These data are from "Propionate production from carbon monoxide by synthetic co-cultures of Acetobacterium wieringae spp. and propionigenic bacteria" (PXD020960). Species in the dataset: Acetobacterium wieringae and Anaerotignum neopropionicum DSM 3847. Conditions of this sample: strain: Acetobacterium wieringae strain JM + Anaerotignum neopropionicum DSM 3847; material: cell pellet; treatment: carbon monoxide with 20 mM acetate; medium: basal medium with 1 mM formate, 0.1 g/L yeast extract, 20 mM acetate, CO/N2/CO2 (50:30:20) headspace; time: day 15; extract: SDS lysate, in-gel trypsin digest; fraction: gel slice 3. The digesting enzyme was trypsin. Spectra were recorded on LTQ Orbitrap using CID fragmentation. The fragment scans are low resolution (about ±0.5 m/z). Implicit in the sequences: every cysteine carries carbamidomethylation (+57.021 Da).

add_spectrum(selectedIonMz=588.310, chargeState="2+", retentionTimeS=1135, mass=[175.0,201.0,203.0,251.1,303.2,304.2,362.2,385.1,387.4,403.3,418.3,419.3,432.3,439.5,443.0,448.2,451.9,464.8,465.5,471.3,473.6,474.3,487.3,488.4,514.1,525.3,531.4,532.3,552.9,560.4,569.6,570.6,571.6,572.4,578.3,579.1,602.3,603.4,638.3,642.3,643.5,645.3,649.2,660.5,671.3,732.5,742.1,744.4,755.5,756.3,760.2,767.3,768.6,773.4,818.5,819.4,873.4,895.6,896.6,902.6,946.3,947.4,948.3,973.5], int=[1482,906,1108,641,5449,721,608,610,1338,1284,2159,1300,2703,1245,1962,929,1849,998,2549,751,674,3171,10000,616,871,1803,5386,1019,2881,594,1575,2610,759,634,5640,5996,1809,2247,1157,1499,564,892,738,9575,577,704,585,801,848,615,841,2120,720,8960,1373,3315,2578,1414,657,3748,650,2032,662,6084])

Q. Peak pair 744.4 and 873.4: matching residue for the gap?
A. The separation is 129.0, consistent with glutamate (E) at residue mass 129.0.

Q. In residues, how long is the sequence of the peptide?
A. Number of residues: 10.

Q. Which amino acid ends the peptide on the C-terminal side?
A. R = arginine.

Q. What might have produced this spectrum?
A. AMAEIEVEKR - 0.99

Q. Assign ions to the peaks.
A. {"y2": 303.2, "y3": 432.3, "y4": 531.4, "y5": 660.5, "y6": 773.4, "y6(2+)": 387.4, "y7": 902.6, "y7(2+)": 451.9, "y8": 973.5, "y8(2+)": 487.3, "y9(2+)": 552.9, "b2": 203.0, "b4": 403.3, "b6": 645.3, "b7": 744.4, "b8": 873.4, "y5-H2O": 642.3, "y6-H2O": 755.5, "b4-H2O": 385.1, "y1 or a2": 175.0, "parent-H2O(2+)": 579.1, "y4 M+1": 532.3}

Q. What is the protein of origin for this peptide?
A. ATP synthase subunit b (atpF_2, A0A1F2PGY2, Acetobacterium wieringae), residues 113 to 122.

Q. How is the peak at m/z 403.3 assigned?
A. What appears at m/z 403.3 is b4, namely the first 4 residues (AMAE), charge 1+.

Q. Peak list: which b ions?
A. b2, b4, b6, b7 and b8.